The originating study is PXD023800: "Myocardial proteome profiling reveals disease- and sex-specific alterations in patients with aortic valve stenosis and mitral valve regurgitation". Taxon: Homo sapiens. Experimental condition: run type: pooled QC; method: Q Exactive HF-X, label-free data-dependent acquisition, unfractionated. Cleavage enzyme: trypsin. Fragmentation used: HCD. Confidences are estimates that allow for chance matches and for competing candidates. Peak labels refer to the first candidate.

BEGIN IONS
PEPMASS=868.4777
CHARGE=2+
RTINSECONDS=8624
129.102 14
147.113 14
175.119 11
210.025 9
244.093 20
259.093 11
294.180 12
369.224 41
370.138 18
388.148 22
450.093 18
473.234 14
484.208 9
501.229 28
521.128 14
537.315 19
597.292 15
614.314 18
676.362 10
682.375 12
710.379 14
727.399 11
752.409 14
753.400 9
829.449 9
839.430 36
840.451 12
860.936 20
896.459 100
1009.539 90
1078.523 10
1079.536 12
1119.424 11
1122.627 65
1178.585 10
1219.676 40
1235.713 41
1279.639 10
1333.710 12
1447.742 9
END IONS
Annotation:
y(1): 175.119
y(3): 369.224
y(5): 537.315
y(8): 752.409
y(9): 839.430
y(10): 896.459
y(11): 1009.539
y(12): 1122.627
y(13): 1235.713
b(2): 244.093
b(4): 388.148
b(5): 501.229
b(6): 614.314
b(7): 727.399
b(4)-H2O: 370.138
b(5)-NH3: 484.208
b(6)-NH3: 597.292
b(7)-NH3: 710.379
b(16)-NH3: 1447.742
a(5): 473.234
Rank 1: NESGIILLGSGGTPAPPR
Confidence: 0.90
Calculated mass: 1734.9264 Da
Share of listed intensity explained: 69%
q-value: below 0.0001
Observed mass: 1734.941 Da